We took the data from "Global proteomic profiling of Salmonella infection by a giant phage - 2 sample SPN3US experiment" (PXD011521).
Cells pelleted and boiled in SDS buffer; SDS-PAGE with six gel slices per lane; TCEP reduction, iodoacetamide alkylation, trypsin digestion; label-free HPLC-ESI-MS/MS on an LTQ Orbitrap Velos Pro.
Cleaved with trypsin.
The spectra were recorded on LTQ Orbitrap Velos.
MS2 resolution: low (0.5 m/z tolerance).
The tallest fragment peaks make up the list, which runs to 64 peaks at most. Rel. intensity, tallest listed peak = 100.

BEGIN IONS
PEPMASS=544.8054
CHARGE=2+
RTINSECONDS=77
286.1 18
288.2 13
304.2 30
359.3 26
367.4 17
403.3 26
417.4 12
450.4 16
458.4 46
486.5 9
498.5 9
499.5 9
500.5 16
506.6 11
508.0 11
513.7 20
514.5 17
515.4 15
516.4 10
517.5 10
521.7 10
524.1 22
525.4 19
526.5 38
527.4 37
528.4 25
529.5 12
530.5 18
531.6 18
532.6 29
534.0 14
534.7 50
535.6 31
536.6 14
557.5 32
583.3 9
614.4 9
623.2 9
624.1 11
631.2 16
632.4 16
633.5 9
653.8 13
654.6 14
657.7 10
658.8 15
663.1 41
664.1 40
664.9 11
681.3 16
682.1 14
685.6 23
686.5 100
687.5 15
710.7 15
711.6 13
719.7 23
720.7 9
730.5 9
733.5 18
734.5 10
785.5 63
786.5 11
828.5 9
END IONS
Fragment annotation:
ion	m/z
y2	288.2
b2	304.2
y3	359.3
b3	403.3
y4	458.4
y5	557.5
b5-NH3	614.4
y6	686.5
y6 M+1	687.5
b6	730.5
y7	785.5
y7 M+1	786.5
Sequence: (ac)-FNVEVVAIR
Confidence: 0.85
Chemical formula: C50H81N13O14
Monoisotopic mass: 1087.6026 Da
Error: -5.8 ppm
Intensity explained: 30%
Bonds covered: 6 of 8
Order not fixed by the main ion series: F1-N2, I8-R9